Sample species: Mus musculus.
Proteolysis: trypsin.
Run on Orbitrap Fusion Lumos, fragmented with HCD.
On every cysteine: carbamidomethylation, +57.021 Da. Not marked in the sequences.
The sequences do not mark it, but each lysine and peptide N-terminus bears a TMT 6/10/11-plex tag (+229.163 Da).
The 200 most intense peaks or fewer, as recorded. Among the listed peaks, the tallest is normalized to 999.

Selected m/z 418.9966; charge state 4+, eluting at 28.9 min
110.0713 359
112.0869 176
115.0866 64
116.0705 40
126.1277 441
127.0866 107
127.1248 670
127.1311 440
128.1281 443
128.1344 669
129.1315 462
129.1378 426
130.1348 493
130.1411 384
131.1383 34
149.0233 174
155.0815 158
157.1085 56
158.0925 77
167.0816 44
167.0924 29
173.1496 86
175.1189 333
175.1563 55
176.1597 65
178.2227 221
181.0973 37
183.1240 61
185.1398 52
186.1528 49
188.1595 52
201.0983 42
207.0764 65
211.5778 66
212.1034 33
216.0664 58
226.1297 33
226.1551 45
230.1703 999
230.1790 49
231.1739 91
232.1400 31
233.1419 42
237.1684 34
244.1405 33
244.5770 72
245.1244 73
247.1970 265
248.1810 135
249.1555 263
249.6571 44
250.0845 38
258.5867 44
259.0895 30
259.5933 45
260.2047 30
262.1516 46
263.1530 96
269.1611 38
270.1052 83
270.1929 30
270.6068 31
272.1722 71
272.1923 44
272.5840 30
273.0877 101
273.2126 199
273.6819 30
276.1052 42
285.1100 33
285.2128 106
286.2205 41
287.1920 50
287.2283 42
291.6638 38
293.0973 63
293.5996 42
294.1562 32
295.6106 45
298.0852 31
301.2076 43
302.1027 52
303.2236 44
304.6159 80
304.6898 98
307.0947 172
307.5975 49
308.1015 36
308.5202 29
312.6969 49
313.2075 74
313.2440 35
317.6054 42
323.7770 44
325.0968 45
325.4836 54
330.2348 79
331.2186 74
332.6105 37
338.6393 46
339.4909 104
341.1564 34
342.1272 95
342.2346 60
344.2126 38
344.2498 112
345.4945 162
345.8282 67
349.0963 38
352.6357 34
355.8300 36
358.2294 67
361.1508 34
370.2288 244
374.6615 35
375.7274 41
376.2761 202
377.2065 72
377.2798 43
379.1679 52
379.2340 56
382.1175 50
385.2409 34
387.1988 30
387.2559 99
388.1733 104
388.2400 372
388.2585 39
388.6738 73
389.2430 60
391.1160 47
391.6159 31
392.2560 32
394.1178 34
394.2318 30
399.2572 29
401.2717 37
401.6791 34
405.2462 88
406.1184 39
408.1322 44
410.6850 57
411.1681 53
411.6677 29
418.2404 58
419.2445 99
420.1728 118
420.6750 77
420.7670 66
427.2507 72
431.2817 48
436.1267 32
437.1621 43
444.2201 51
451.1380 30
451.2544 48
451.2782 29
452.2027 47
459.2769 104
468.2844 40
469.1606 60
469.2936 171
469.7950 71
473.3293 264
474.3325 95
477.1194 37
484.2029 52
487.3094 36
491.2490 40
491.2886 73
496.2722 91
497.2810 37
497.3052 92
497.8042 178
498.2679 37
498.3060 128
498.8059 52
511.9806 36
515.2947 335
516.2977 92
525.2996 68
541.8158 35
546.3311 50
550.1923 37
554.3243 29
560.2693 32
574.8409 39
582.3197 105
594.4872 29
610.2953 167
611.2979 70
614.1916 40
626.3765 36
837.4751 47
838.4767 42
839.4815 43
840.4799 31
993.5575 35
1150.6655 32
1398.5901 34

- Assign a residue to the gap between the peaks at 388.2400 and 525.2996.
  The residue matching the gap of 137.0596 is histidine (H), residue mass 137.0589.

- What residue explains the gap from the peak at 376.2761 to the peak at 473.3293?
  Delta = 97.0532; match: proline (P) (residue mass 97.0528).

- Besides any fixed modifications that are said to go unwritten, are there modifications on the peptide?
  Nope.

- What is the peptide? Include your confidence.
  1. TGHGPGPGPGRPK (confidence 0.99)

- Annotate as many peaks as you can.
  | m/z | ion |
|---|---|
| 110.0713 | Imm-H |
| 112.0869 | Imm-R-NH3 |
| 126.1277 | tag reporter |
| 127.1248 | tag reporter |
| 127.1311 | tag reporter |
| 128.1281 | tag reporter |
| 128.1344 | tag reporter |
| 129.1315 | tag reporter |
| 129.1378 | tag reporter |
| 130.1348 | tag reporter |
| 130.1411 | tag reporter |
| 131.1383 | tag reporter |
| 212.1034 | GPG internal |
| 230.1703 | intact tag |
| 231.1739 | intact tag M+1 |
| 237.1684 | y2^2 |
| 263.1530 | b3^2 |
| 291.6638 | b4^2 |
| 303.2236 | a1 |
| 331.2186 | b1 |
| 370.2288 | b2-H2O |
| 376.2761 | y1 |
| 377.2798 | y1 M+1 |
| 388.2400 | b2 |
| 389.2430 | b2 M+1 |
| 392.2560 | y5^2 |
| 420.7670 | y6^2 |
| 469.2936 | y7^2 |
| 469.7950 | y7^2 M+1 |
| 473.3293 | y2 |
| 474.3325 | y2 M+1 |
| 497.3052 | a3 |
| 497.8042 | y8^2 |
| 498.3060 | y8^2 M+1 |
| 498.8059 | y8^2 M+2 |
| 525.2996 | b3 |
| 546.3311 | y9^2 |
| 554.3243 | a4 |
| 574.8409 | y10^2 |
| 582.3197 | b4 |

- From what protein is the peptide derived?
  Transcriptional adapter 3 (Tada3, Q8R0L9), residues 110 to 122.

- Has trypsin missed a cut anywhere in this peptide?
  Missed sites: 0.